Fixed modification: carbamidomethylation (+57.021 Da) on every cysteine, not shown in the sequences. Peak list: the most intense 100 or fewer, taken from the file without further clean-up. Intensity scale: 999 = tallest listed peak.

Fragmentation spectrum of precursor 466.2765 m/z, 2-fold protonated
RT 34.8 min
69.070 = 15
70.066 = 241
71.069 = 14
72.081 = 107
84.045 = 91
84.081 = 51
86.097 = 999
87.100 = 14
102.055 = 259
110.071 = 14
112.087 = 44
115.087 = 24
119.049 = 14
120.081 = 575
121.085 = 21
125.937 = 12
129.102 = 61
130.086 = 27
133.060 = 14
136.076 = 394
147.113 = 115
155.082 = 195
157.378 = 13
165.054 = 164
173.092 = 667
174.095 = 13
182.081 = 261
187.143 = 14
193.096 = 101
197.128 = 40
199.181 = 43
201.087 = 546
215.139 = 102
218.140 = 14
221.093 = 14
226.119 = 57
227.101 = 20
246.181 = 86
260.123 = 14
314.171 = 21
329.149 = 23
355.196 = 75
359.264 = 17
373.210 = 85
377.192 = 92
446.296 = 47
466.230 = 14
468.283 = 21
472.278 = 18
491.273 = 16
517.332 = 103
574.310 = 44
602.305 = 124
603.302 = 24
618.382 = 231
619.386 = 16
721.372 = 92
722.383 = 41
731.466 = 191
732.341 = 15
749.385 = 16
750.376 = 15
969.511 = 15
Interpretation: AEITASLVK (confidence 0.99)
Mods: none; Formula: C41H74N10O14; Calculated monoisotopic mass: 930.5386 Da; Share of listed intensity explained: 57%; Bond coverage: 7 of 8; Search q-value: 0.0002; Organism: Escherichia coli; Neutral mass: 930.538 Da; Order not fixed by the main ion series: A1-E2
Identified fragments:
- 72.081: Imm-V
- 84.045: Imm-E-H2O
- 84.081: Imm-K-NH3
- 86.097: Imm-L/I
- 87.100: Imm-L/I M+1
- 102.055: Imm-E
- 129.102: y1-H2O
- 130.086: y1-NH3
- 147.113: y1
- 173.092: a2
- 174.095: a2 M+1
- 201.087: b2
- 215.139: y4-NH3(2+)
- 246.181: y2
- 260.123: internal TAS
- 314.171: b3
- 359.264: y3
- 373.210: internal ITAS
- 446.296: y4
- 517.332: y5
- 618.382: y6
- 619.386: y6 M+1
- 731.466: y7

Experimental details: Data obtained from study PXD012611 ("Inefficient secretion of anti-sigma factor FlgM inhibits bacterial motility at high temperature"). Source species: Escherichia coli. Recorded for this sample: run type: fraction series; material: cells; pool: peptides of all growth temperatures (37°C and 42°C); extract: high pH reversed-phase peptide fraction. Digestion: trypsin. Mass spectrometer: Q Exactive.